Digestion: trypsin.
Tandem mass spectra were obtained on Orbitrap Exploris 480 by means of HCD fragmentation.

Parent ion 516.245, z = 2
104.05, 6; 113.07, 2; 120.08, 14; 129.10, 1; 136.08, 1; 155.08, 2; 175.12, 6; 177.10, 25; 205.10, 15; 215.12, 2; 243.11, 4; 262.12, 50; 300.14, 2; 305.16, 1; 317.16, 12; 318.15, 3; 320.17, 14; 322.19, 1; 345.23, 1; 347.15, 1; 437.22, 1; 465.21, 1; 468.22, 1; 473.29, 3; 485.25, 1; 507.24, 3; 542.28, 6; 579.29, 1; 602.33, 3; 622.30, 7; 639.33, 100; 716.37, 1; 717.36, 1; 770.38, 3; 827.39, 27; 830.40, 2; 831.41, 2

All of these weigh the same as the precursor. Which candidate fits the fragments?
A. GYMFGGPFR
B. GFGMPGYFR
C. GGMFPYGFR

B, i.e. GFGMPGYFR. Matched b and y ions: 2 for A, 10 for B and 5 for C.

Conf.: high
Ion assignments: 639.33 = y5, 262.12 = b3, 827.39 = y7, 177.10 = a2, 205.10 = b2, 320.17 = y5 2+, 120.08 = immonium F, 622.30 = y5-NH3, 542.28 = y4, 104.05 = immonium M, 175.12 = y1, 770.38 = y6, 507.24 = precursor-H2O 2+, 318.15 = int. PGY, 155.08 = int. PG, 485.25 = y3, 136.08 = immonium Y, 465.21 = int. PGYF, 322.19 = y2, 305.16 = y2-NH3, 468.22 = y3-NH3